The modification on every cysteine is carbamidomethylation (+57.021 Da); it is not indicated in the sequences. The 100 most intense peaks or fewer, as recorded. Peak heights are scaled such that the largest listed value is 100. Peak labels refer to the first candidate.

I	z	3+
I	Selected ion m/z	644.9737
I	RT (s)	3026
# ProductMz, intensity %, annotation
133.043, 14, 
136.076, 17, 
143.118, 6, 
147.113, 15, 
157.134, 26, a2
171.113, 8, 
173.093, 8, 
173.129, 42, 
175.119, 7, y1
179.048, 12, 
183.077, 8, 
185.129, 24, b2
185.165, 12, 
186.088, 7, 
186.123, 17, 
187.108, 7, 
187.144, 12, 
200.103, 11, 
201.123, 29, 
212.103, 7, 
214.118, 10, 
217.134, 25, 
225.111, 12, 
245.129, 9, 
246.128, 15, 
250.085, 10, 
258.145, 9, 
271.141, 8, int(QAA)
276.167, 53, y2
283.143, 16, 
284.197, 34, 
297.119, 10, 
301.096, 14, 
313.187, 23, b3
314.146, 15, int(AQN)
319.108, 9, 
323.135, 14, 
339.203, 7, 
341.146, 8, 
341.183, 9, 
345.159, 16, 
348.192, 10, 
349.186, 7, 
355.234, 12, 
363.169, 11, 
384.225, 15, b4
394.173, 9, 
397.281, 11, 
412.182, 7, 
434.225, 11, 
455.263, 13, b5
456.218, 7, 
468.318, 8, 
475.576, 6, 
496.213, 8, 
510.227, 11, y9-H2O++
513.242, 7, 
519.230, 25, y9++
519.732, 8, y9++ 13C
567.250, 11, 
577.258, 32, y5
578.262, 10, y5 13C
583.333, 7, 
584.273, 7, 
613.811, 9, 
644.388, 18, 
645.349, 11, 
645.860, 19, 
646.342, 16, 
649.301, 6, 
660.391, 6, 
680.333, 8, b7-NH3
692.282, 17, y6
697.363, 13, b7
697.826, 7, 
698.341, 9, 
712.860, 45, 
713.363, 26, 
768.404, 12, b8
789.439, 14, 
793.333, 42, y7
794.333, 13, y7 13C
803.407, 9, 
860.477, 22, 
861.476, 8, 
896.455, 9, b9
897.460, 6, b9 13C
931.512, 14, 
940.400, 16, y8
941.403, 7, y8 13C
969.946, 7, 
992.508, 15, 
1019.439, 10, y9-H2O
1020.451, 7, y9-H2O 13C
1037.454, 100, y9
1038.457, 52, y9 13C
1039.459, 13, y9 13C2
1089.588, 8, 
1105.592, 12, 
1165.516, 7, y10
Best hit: ALQAAQNAQPFTDGEDTR (very strong)
Modified residues: none | Formula: C80H125N25O31 | Calculated monoisotopic mass: 1931.8973 Da | Precursor error: +1.0 ppm | Intensity explained: 41% | Bonds covered: 13 of 17 | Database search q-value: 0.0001 | Species: Giardia intestinalis | Measured neutral mass: 1931.899 Da

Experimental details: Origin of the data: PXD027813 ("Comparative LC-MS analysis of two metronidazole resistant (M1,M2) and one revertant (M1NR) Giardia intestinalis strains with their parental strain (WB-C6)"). Sampled organism(s): Giardia lamblia ATCC 50803. Conditions of this sample: material: trophozoite cells; medium: TYI-S-33; strain: WB-C6; genotype: parental, metronidazole sensitive. The sample was digested using trypsin. The peptide ions were fragmented by HCD; the mass spectrometer was Q Exactive Plus.